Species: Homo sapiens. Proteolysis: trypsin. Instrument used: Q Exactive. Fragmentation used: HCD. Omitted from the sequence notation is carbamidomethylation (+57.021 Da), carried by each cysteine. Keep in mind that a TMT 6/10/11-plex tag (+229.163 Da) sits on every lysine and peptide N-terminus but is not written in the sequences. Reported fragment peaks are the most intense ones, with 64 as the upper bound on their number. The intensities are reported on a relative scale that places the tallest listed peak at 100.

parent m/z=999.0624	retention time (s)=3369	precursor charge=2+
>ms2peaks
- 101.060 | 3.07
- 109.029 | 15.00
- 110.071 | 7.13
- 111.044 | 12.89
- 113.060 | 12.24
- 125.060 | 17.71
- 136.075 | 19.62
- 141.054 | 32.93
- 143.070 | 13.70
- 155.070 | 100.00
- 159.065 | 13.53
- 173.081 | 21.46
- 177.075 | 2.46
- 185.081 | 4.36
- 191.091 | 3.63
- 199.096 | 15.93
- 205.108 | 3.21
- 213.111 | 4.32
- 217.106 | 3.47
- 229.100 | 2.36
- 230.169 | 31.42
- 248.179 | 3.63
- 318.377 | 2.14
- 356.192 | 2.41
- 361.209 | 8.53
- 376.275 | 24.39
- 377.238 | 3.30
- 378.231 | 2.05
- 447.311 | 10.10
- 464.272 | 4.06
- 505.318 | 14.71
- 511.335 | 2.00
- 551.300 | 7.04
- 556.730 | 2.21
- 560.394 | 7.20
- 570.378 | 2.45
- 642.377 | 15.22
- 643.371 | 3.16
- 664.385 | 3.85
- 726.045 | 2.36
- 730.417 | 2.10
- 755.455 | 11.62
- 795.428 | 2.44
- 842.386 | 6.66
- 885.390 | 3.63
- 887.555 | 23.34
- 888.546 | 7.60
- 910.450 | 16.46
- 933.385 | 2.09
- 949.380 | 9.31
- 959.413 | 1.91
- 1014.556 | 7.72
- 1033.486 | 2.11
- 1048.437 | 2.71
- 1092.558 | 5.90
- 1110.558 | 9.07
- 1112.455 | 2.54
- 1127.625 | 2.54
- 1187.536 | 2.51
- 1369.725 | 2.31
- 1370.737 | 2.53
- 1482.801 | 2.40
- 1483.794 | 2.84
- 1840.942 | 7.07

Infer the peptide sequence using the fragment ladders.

Given a precursor m/z of 999.0624 and a charge of 2+, the neutral mass equals 1996.110 Da.

y ions in order from the C-terminus, measured from water plus a proton (19.018):
y1 376.275: +357.257 = K(+229.16)
y2 447.311: +71.036 = A
y3 560.394: +113.083 = L/I
y 887.555: +327.161 = a gap of unknown composition
The last y ion falls 1109.56 short of MH+, which corresponds to a gap of unknown composition

Reading the b ions from the N-terminus, with a proton (1.007) as the start:
b1 377.238: +376.231 = F with the terminal +229.16
b2 464.272: +87.034 = S
b3 551.300: +87.028 = S
b4 664.385: +113.085 = L/I
b5 795.428: +131.043 = M
b6 910.450: +115.022 = D
b8 1110.558: +200.108 = maybe L/I + S, or T + V; order not shown

Partial sequence: FSSLMD[200.108 Da][327.161 Da]LAK. L stands for leucine or isoleucine, which have the same mass.

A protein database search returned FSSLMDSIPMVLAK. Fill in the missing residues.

200.108: SI, 200.116 by calculation
327.161: PMV, 327.162 by calculation
Calculated mass 1996.114 Da; observed 1996.110 Da.

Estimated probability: 0.99
Annotated peaks: 230.169 = cleaved tag | 376.275 = y1 | 887.555 = y6 | 910.450 = b6 | 447.311 = y2 | 1110.558 = b8 | 560.394 = y3 | 551.300 = b3 | 1092.558 = b8-H2O | 464.272 = b2 | 664.385 = b4 | 377.238 = b1 | 795.428 = b5